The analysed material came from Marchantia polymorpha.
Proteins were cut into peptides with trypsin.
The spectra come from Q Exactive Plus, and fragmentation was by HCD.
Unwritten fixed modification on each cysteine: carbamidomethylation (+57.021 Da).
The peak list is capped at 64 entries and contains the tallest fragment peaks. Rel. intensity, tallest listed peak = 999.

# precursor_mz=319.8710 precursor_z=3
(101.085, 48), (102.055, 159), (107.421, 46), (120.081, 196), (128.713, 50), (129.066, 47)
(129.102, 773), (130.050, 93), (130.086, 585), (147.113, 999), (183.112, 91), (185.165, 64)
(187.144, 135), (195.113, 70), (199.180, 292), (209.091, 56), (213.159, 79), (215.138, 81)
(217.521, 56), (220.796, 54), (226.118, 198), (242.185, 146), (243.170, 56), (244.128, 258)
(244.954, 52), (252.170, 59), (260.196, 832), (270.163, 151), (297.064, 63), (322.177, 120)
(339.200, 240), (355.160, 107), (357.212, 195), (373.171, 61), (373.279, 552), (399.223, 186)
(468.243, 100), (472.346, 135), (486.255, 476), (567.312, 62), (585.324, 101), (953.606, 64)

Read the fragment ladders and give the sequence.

A neutral mass of 956.591 Da follows from the precursor at m/z 319.8710 with charge 3+.

The y series is read from the C-terminus and starts from water plus a proton (19.018):
y1 147.113: +128.095 = K
y2 260.196: +113.083 = L/I
y3 373.279: +113.083 = L/I
y4 472.346: +99.067 = V
Final y -> MH+: 485.25 = a gap that this step does not resolve

b series from the N-terminal end, starting value H+ (1.007):
b2 244.128: +243.121 = possibly D + K, or G + W, or R + S
b3 357.212: +113.084 = L/I
b4 486.255: +129.043 = E
b5 585.324: +99.069 = V
Gap from the last b ion to MH+ - H2O: 354.26 = a gap that this step does not resolve

These steps get as far as [243.121]LEVLLK, leaving the gaps open. Read L as L or I.

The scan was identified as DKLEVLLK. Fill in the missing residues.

DK accounts for the 243.121 gap (calc. 243.122).
Total: 956.591 Da calculated, 956.591 Da from the precursor.

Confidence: 99%
Fragment assignments: 147.113: y1, 260.196: y2, 373.279: y3, 187.144: y3^2+, 472.346: y4, 244.128: b2, 357.212: b3, 486.255: b4, 585.324: b5, 129.102: y1-18, 130.086: y1-17, 242.185: y2-18, 243.170: y2-17, 226.118: b2-18, 339.200: b3-18, 468.243: b4-18, 567.312: b5-18, 185.165: int. VL-28, 213.159: int. VL, 102.055: Imm-E